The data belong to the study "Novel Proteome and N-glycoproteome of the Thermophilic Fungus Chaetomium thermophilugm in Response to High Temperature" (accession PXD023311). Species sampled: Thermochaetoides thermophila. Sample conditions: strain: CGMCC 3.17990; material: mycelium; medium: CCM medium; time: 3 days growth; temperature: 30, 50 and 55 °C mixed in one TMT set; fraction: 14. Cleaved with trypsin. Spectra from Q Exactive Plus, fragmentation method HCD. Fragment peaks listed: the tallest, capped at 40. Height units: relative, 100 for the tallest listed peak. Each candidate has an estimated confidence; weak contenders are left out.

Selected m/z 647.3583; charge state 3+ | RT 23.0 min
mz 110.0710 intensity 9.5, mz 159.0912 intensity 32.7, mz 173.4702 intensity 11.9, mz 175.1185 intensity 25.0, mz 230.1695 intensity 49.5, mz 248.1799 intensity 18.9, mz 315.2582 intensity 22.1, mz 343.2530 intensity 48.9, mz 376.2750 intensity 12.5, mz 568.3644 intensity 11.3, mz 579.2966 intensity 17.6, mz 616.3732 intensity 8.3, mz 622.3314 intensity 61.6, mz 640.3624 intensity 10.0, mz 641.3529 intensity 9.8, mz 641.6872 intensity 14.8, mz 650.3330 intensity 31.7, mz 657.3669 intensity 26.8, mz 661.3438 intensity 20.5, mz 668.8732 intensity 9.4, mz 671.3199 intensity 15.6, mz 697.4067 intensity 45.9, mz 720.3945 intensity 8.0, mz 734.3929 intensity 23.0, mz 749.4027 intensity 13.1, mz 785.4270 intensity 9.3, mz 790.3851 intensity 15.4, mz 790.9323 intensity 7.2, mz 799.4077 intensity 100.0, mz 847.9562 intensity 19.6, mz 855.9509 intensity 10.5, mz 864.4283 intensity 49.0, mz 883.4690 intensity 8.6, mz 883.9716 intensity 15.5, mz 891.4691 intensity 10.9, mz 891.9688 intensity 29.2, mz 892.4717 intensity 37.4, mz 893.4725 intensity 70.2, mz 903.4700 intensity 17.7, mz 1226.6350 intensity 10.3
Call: (tmt)-LPQEPSRLEGMLNAR (confidence 0.99)
PTMs: a TMT 6/10/11-plex tag on the N-terminus; Chemical formula: C80[13C]4H143N24[15N]O25S; Calculated monoisotopic mass: 1939.0512 Da; Matched intensity: 56%; Backbone bonds with an ion: 11 of 14; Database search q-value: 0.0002; Species: Chaetomium thermophilum; Order not fixed by the main ion series: P2-Q3, P5-R7
Fragment ions: y1+ = 175.1185, intact tag = 230.1695, a1+ = 315.2582, b1+ = 343.2530, b3+ = 568.3644, y11++ = 622.3314, b9++ = 640.3624, p-H2O+++ = 641.3529, p-NH3+++ = 641.6872, y6+ = 661.3438, b10++ = 668.8732, b4+ = 697.4067, b11++ = 734.3929, y7+ = 790.3851, b12++ = 790.9323, y14++ = 799.4077, b13++ = 847.9562, b14++ = 883.4690, b14++ 13C = 883.9716, y8+ = 903.4700, y11-NH3+ = 1226.6350